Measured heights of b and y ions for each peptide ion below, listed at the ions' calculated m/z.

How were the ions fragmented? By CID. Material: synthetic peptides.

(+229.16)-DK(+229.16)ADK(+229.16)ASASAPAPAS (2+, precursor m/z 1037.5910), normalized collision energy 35
345.197   30 b1; 442.230   70 y5; 513.267   20 y6; 686.867   20 y13++; 702.455   50 b2;
737.945   120 b8++; 773.492   40 b3; 781.461   230 b9++; 816.980   630 b10++; 865.506   410 b11++;
888.519   420 b4; 901.025   1000 b12++; 949.551   50 b13++; 985.070   370 b14++; 1186.663   240 y11;
1245.777   20 b5; 1301.690   20 y12; 1316.814   40 b6; 1372.727   20 y13; 1403.846   30 b7;
1474.883   40 b8; 1561.915   130 b9; 1632.952   140 b10; 1730.005   20 b11

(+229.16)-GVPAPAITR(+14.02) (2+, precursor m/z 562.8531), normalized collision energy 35
189.135   60 y1; 286.182   10 y5++; 287.192   230 b1; 386.260   540 b2; 554.350   230 b4;
571.356   30 y5; 642.393   20 y6; 722.440   150 b6; 739.446   1000 y7; 835.524   120 b7;
838.515   50 y8; 936.572   160 b8

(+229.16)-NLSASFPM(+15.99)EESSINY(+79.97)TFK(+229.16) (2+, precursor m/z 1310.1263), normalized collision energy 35
376.276   70 y1; 457.297   140 b2; 523.344   80 y2; 544.329   190 b3; 615.366   250 b4;
624.392   90 y3; 699.331   20 y9++; 702.398   430 b5; 763.852   20 y10++; 837.370   40 y11++;
849.467   600 b6; 867.422   110 y4; 885.897   60 y12++; 946.520   60 b7; 959.431   100 y13++;
981.464   330 y5; 1038.465   60 y15++; 1081.981   80 y16++; 1093.555   130 b8; 1094.548   220 y6;
1138.523   70 y17++; 1181.581   290 y7; 1222.598   280 b9; 1268.613   1000 y8; 1351.640   220 b10;
1397.655   70 y9; 1438.672   60 b11; 1525.704   80 b12; 1526.698   70 y10; 1638.788   100 b13;
1673.733   150 y11; 1752.831   160 b14; 1770.786   520 y12; 1917.854   70 y13; 1995.861   50 b15

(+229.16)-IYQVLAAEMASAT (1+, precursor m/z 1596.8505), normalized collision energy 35
506.318   30 b2; 634.376   212 b3; 733.445   313 b4; 846.529   475 b5; 917.566   556 b6;
988.603   525 b7; 1117.646   899 b8; 1248.686   535 b9; 1319.723   1000 b10; 1406.755   384 b11;
1477.792   111 b12

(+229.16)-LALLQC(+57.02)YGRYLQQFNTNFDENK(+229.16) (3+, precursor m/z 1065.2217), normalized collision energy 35
343.254   156 b1; 376.276   178 y1; 414.291   200 b2; 490.319   133 y2; 527.375   178 b3;
619.361   489 y3; 640.460   222 b4; 652.871   89 b9++; 679.333   44 y9++; 734.388   311 y4;
768.518   133 b5; 790.945   111 b11++; 807.391   44 y11++; 854.974   355 b12++; 863.934   111 y12++;
881.457   178 y5; 919.003   178 b13++; 928.549   111 b6; 945.465   156 y13++; 992.537   289 b14++;
995.500   222 y6; 1023.516   156 y14++; 1049.559   333 b15++; 1052.026   44 y15++; 1091.612   67 b7;
1096.547   133 y7; 1100.083   111 b16++; 1133.558   89 y16++; 1148.634   89 b8; 1157.104   178 b17++;
1210.590   178 y8; 1213.573   200 y17++; 1230.638   156 b18++; 1277.603   222 y18++; 1288.152   1000 b19++;
1304.735   67 b9; 1334.145   289 y19++; 1352.673   222 b20++; 1357.659   156 y9; 1390.687   267 y20++;
1409.695   222 b21++; 1426.205   489 y21++; 1467.798   44 b10; 1485.717   67 y10; 1580.882   133 b11;
1613.776   44 y11; 1708.941   89 b12; 1836.999   44 b13; 1984.068   22 b14

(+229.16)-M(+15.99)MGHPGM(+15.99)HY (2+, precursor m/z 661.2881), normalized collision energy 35
319.140   90 y2; 377.206   10 b1; 400.193   10 b5++; 428.704   20 b6++; 466.175   40 y3;
473.189   10 y8++; 502.222   80 b7++; 508.246   190 b2; 523.197   10 y4; 565.268   70 b3;
570.751   480 b8++; 620.250   1000 y5; 702.326   620 b4; 757.309   20 y6; 799.379   20 b5;
814.330   40 y7; 856.401   20 b6; 1003.436   140 b7

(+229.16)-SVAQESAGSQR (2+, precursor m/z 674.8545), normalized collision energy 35
303.178   56 y2; 317.202   500 b1; 416.271   389 b2; 447.231   111 y4; 487.308   444 b3;
516.757   56 y10++; 518.268   222 y5; 605.300   1000 y6; 615.366   500 b4; 734.343   222 y7;
744.409   833 b5; 831.441   333 b6; 862.401   278 y8; 902.478   333 b7; 933.438   556 y9;
959.500   278 b8; 1032.507   389 y10; 1046.532   167 b9; 1174.590   333 b10

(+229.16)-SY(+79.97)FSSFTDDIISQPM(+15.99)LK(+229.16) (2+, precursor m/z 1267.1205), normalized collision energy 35
376.276   160 y1; 489.360   120 y2; 560.232   40 b2; 587.857   10 y8++; 636.395   20 y3;
707.300   150 b3; 733.448   1000 y4; 794.332   50 b4; 826.942   20 y12++; 861.507   140 y5;
881.364   40 b5; 913.974   20 y14++; 948.539   580 y6; 987.508   20 y15++; 1028.433   90 b6;
1061.623   260 y7; 1109.023   30 y16++; 1129.480   60 b7; 1174.707   400 y8; 1244.507   670 b8;
1289.734   360 y9; 1359.534   650 b9; 1404.761   100 y10; 1472.618   320 b10; 1505.808   120 y11;
1585.703   610 b11; 1652.877   70 y12; 1672.734   40 b12; 1739.909   40 y13; 1800.793   320 b13;
1826.941   20 y14; 1897.846   10 b14; 1974.009   20 y15

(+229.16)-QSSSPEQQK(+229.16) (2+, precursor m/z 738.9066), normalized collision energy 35
358.229   330 b1; 376.276   360 y1; 445.261   140 b2; 504.334   300 y2; 516.780   10 y7++;
532.293   200 b3; 560.296   50 y8++; 619.325   710 b4; 632.393   450 y3; 716.378   240 b5;
761.435   30 y4; 845.420   470 b6; 858.488   1000 y5; 945.520   310 y6; 973.479   250 b7;
1032.552   320 y7; 1101.537   290 b8; 1119.584   850 y8

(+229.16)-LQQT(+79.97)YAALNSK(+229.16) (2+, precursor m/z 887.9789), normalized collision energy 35
343.254   120 b1; 376.276   210 y1; 416.758   10 y6++; 463.308   170 y2; 471.313   200 b2;
577.351   280 y3; 599.371   200 b3; 690.435   270 y4; 716.855   20 y10++; 761.472   400 y5;
780.385   40 b4; 832.509   400 y6; 943.449   40 b5; 995.572   1000 y7; 1014.486   200 b6;
1085.523   140 b7; 1176.586   40 y8; 1198.607   130 b8; 1312.650   70 b9; 1399.682   10 b10

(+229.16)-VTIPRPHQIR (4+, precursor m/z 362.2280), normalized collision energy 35
175.119   30 y1; 208.634   20 y3++; 288.203   40 y2; 301.847   250 y7+++; 329.239   40 b1;
339.542   10 y8+++; 344.217   130 b7+++; 386.903   50 b8+++; 398.766   10 b5++; 403.741   20 y6++;
416.262   80 y3; 430.286   450 b2; 447.292   20 b6++; 452.267   1000 y7++; 508.809   20 y8++;
515.822   120 b7++; 543.370   40 b3; 650.373   10 y5

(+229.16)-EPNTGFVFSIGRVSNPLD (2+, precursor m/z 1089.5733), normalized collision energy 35
344.182   50 y3; 359.213   350 b1; 456.266   40 b2; 458.225   10 y4; 529.285   20 y10++;
545.257   10 y5; 570.308   80 b3; 644.325   20 y6; 652.354   20 y12++; 671.356   60 b4;
725.888   10 y13++; 728.378   130 b5; 754.399   50 y14++; 767.914   200 b12++; 800.426   80 y7;
817.449   140 b13++; 857.448   280 y8; 860.965   160 b14++; 861.944   120 y16++; 875.446   240 b6;
910.471   140 y17++; 917.986   1000 b15++; 966.512   370 b16++; 970.532   160 y9; 974.514   260 b7;
1023.055   530 b17++; 1057.564   830 y10; 1121.583   140 b8; 1204.632   310 y11; 1208.615   90 b9;
1303.700   210 y12; 1321.699   70 b10; 1378.720   40 b11; 1450.769   80 y13; 1507.790   170 y14;
1534.822   20 b12; 1608.838   110 y15; 1633.890   20 b13; 1720.922   20 b14; 1722.881   30 y16;
1819.934   760 y17; 1834.965   60 b15; 1932.018   40 b16

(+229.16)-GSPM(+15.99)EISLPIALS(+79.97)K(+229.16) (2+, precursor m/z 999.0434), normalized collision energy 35
287.192   20 b1; 374.224   120 b2; 376.276   1000 y1; 471.276   140 b3; 525.812   110 y7++;
543.274   170 y2; 569.328   50 y8++; 618.312   160 b4; 625.870   100 y9++; 656.358   140 y3;
690.391   120 y10++; 727.395   240 y4; 747.354   300 b5; 763.909   200 y11++; 812.435   240 y12++;
840.479   380 y5; 855.951   350 y13++; 860.439   420 b6; 937.532   980 y6; 947.471   870 b7;
1050.616   230 y7; 1060.555   710 b8; 1137.648   200 y8; 1157.607   90 b9; 1250.732   170 y9;
1270.691   260 b10; 1341.729   220 b11; 1379.775   60 y10; 1454.813   130 b12; 1526.810   70 y11;
1621.811   120 b13; 1623.863   80 y12; 1710.895   20 y13

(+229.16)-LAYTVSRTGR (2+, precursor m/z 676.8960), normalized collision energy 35
333.188   143 y3; 343.254   857 b1; 414.291   571 b2; 489.289   143 y4; 510.806   286 b7++;
561.329   286 b8++; 576.321   428 y5; 577.355   714 b3; 589.840   1000 b9++; 776.437   286 y7;
777.471   286 b5; 864.503   143 b6; 939.501   286 y8; 1010.538   428 y9; 1020.604   143 b7;
1178.673   428 b9